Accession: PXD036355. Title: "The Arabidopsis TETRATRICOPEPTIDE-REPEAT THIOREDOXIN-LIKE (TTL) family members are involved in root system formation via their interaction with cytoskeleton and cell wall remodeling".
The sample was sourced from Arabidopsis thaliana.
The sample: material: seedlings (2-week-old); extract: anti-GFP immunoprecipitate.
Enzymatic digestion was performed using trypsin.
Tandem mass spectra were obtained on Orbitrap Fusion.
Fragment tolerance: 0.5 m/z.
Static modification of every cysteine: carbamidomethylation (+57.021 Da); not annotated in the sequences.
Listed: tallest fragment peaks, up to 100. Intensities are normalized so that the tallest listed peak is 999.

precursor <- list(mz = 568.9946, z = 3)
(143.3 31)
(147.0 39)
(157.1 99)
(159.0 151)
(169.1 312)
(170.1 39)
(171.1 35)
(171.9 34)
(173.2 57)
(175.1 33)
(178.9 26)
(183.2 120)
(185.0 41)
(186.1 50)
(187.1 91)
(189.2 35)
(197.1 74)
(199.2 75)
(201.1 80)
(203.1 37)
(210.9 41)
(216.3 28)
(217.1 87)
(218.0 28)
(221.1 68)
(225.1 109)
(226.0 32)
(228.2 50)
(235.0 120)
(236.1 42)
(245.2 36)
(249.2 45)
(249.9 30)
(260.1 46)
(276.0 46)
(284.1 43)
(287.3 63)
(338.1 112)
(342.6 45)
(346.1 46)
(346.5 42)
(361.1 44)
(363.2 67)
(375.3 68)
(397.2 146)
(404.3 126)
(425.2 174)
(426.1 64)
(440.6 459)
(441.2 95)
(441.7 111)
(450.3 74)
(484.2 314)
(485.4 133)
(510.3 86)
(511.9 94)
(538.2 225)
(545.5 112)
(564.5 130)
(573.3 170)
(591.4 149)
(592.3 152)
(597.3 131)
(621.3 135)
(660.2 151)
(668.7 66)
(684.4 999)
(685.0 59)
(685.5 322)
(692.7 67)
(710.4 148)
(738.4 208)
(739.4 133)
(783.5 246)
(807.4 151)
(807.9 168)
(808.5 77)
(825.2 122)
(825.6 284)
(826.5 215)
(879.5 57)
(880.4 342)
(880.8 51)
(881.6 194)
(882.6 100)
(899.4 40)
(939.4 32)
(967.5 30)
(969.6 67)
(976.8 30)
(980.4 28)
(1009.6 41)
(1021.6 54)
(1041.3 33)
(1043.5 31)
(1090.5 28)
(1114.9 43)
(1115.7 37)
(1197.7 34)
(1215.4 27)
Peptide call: KVYVTFSPVSISHIK (prob. 99%)
Formula: C81H129N19O21
Theoretical neutral mass: 1703.9610 Da
Intensity explained: 38%
Neutral mass: 1703.962 Da
Order taken from the database: K1-V2, Y3-T5, I11-S12, H13-I14
Marked peaks:
| m/z | ion |
|---|---|
| 147.0 | y1 +K |
| 397.2 | y3 +HI |
| 199.2 | y3 2+ |
| 597.3 | y5 +IS |
| 684.4 | y6 +S |
| 783.5 | y7 +V |
| 880.4 | y8 +P |
| 440.6 | y8 2+ |
| 967.5 | y9 +S |
| 228.2 | b2 +KV |
| 591.4 | b5 +YVT |
| 738.4 | b6 +F |
| 825.6 | b7 +S |
| 1021.6 | b9 +PV |
| 1197.7 | y11-H2O |
| 573.3 | b5-H2O |
| 404.3 | b7-H2O 2+ |
| 363.2 | a3 |
| 710.4 | a6 |
| 484.2 | y4 or y9 2+ |